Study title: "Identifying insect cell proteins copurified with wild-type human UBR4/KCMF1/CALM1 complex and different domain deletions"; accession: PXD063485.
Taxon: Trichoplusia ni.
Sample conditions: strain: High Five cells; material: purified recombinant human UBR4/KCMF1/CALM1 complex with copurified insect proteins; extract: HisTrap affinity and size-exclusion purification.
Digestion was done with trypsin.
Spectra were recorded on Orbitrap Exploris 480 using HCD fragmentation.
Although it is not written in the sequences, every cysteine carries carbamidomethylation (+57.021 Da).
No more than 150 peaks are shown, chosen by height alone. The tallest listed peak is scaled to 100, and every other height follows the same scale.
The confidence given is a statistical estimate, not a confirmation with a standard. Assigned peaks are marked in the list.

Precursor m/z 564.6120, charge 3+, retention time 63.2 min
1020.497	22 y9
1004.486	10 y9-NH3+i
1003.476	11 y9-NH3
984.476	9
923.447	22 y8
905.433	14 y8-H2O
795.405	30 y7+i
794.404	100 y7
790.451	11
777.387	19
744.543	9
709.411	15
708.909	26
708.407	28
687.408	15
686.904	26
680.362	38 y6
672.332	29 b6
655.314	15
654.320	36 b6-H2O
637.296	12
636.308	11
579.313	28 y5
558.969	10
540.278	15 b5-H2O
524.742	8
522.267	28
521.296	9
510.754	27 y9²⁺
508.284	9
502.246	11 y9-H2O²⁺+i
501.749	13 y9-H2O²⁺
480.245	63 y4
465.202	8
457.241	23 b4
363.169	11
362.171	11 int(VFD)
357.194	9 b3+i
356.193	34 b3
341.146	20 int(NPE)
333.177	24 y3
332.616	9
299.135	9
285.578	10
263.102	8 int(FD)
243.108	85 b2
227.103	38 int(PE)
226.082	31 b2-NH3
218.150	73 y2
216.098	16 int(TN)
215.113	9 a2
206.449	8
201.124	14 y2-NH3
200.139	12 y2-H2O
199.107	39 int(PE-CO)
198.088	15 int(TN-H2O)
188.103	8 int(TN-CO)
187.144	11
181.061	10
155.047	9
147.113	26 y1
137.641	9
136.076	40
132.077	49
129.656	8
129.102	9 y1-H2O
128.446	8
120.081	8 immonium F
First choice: NQLTTNPENTVFDAK
How sure: 99%
Chemical formula: C72H114N20O27 | Monoisotopic mass: 1690.8162 Da | Backbone bonds with an ion: 12 of 14